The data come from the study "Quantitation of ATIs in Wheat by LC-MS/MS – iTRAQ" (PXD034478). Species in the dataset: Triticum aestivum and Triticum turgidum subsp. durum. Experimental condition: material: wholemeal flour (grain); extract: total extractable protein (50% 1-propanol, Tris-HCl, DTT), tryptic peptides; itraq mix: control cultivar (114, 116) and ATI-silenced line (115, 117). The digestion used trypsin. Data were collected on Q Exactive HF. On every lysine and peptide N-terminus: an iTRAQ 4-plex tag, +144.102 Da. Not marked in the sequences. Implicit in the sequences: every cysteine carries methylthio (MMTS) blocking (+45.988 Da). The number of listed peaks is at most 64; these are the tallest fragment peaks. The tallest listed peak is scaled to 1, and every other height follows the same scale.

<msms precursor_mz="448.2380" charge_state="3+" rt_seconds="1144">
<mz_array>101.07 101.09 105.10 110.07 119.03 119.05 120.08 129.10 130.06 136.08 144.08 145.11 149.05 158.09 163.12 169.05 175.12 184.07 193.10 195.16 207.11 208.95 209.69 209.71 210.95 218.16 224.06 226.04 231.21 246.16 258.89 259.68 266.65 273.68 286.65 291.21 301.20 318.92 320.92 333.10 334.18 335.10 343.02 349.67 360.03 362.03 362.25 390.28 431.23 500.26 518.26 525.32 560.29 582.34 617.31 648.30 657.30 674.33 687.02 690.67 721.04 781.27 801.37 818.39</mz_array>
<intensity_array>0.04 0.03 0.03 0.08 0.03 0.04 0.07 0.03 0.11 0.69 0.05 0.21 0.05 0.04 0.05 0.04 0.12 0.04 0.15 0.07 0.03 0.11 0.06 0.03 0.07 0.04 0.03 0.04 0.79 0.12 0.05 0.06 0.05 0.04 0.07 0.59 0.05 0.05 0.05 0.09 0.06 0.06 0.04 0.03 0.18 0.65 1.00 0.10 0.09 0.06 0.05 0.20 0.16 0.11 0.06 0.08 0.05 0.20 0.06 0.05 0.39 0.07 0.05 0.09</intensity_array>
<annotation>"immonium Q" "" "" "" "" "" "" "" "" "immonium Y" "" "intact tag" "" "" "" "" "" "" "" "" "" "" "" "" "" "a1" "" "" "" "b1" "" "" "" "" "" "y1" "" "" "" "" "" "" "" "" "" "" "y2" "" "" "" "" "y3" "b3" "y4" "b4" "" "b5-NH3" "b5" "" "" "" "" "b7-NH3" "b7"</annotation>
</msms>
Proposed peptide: TWQGGSGYAK, almost certain
Mods: only the fixed ones
Elemental formula: C55[13C]6H91N15[15N]2O17
Calculated mass: 1341.6921 Da
Matched intensity: 44%
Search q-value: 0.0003
Precursor neutral mass: 1341.692 Da
Order not shown by the fragments: W2-Q3